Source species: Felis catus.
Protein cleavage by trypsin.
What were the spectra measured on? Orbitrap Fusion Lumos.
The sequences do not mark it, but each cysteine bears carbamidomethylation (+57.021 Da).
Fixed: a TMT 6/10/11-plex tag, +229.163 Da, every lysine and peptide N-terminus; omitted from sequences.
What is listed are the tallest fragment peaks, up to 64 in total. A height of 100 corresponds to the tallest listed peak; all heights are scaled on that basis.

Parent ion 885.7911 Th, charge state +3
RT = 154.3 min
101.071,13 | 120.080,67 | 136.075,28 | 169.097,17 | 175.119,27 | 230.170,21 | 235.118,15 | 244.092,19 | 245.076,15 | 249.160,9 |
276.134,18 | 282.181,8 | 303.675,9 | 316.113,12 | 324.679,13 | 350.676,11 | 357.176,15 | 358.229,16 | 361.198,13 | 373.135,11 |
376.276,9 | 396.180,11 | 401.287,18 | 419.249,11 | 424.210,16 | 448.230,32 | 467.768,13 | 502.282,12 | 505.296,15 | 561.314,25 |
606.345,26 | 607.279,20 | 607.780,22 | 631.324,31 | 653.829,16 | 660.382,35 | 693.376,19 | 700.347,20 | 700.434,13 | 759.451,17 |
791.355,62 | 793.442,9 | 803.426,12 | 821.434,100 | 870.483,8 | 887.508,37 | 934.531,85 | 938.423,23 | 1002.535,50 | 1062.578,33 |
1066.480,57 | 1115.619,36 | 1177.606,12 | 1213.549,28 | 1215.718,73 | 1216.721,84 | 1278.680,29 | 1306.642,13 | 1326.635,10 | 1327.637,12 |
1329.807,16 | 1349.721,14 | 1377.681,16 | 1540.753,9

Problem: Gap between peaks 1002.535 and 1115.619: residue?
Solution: The difference is 113.084, which corresponds to leucine or isoleucine (L/I), residue mass 113.084.

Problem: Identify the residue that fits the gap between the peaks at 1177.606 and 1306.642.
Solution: Between the peaks lies a gap of 129.036, matching glutamate (E), for which the residue mass is 129.043.

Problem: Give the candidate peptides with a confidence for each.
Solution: QFTSQLQDEAYLDQVVLSWR, 99%

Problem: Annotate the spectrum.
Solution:
imm Q 101.071
imm F 120.080
imm Y 136.075
y1 175.119
whole tag 230.170
int QD 244.092
int DE 245.076
int DEA 316.113
int LQD 357.176
b1 358.229
y2 361.198
int QDE 373.135
y3 448.230
b2 505.296
y4 561.314
b3 606.345
y5 660.382
b4 693.376
y6 759.451
a5 793.442
b5-H2O 803.426
b5 821.434
y7-NH3 870.483
y7 887.508
y8 1002.535
b7 1062.578
y9 1115.619
b8 1177.606
y10 1278.680
b9 1306.642
y11 1349.721
b10 1377.681
b11 1540.753

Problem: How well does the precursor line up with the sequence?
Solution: The m/z calculates to 885.7921, so the error is -1.1 ppm.